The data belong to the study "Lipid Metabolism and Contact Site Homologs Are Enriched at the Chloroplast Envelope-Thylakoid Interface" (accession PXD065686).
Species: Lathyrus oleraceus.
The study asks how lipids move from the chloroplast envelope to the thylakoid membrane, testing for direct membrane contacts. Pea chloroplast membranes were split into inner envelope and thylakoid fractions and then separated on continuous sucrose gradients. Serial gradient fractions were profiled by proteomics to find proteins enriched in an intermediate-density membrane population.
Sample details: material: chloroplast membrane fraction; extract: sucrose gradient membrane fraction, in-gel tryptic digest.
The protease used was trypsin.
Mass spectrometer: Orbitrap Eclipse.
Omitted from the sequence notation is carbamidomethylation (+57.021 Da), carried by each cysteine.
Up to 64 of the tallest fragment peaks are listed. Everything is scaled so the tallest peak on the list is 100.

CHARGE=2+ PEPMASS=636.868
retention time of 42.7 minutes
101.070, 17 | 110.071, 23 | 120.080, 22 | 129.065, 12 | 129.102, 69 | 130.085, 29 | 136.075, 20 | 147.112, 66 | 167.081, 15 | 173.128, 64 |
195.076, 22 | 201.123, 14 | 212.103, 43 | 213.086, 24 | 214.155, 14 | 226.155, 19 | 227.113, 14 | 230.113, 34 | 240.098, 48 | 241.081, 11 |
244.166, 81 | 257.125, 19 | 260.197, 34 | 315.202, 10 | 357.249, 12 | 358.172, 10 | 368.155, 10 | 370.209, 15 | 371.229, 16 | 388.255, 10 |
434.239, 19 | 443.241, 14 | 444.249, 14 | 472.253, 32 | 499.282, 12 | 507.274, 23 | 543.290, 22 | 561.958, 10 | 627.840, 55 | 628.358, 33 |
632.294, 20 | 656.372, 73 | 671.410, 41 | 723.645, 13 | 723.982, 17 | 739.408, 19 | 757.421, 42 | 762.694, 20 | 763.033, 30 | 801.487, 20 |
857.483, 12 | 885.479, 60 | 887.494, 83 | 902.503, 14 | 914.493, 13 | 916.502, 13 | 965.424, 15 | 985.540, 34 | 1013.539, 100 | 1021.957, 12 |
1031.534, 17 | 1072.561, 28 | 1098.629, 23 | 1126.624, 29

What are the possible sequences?
SRIDALTQQIK (0.99)

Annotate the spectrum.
[(1013.539, "b9"), (656.372, "b6"), (129.102, "y1-H2O"), (147.112, "y1"), (885.479, "b8"), (757.421, "b7"), (985.540, "a9"), (260.197, "y2"), (628.358, "precursor-NH3++"), (472.253, "b4"), (1126.624, "b10"), (130.085, "y1-NH3"), (507.274, "b9++"), (1098.629, "a10"), (543.290, "b5"), (801.487, "y7"), (739.408, "b7-H2O"), (434.239, "b8-H2O++"), (101.070, "immonium Q"), (371.229, "y3-NH3"), (370.209, "b7-H2O++"), (227.113, "b2-NH3"), (443.241, "b8++"), (916.502, "y8"), (499.282, "y4-NH3"), (857.483, "a8"), (388.255, "y3"), (358.172, "TQQ internal")]